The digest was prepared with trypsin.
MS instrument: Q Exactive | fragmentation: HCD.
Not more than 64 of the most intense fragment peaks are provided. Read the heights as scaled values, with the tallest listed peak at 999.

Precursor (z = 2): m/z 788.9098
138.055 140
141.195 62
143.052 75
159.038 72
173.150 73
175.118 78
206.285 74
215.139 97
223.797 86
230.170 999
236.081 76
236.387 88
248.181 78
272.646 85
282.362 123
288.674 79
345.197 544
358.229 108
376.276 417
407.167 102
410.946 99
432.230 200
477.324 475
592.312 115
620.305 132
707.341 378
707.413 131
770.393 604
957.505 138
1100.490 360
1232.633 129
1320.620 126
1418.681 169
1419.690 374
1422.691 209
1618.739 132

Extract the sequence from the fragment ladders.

The uncharged mass of the precursor at m/z 788.9098 (2+) is 1575.805 Da.

Take water plus a proton (19.018) as the start and read the y series from the C-terminus:
y1 376.276: +357.258 = K(+229.16)
y2 477.324: +101.048 = T
y4 707.413: +230.089 = possibly E + T, or M + V
y6 957.505: +250.092 = possibly S + Y
From the final y ion to the whole peptide (MH+): 619.31 = unidentified residues

In the b series, reading runs from the N-terminus and begins at a proton (1.007):
b1 345.197: +344.190 = D with the terminal +229.16
b2 432.230: +87.033 = S
b4 620.305: +188.075 = possibly G + M, or S + T
b5 707.341: +87.036 = S
b ion 1100.490: +393.149 = unidentified residues
Spacing between the final b ion and MH+ minus water: 458.31 = possibly K(+229.16) + T

Joining the ladders at b 707.341 and y 707.413: 163.07 = Y

Combined: [TMT6plex]-DS[gap 188.075]SY[gap 230.089]TK[TMT6plex]. These steps give only the mass of each gap.

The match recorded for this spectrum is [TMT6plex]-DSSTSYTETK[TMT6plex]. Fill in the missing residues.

188.075: ST, 188.080 by calculation
230.089: TE, 230.090 by calculation
The whole peptide comes to 1575.803 Da, against 1575.805 measured.

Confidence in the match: almost certain
Identified fragments:
  230.170 tag ion
  345.197 b1
  477.324 y2
  376.276 y1
  707.341 b5
  1100.490 b8
  432.230 b2
  957.505 y6
  620.305 b4
  707.413 y4
  592.312 a4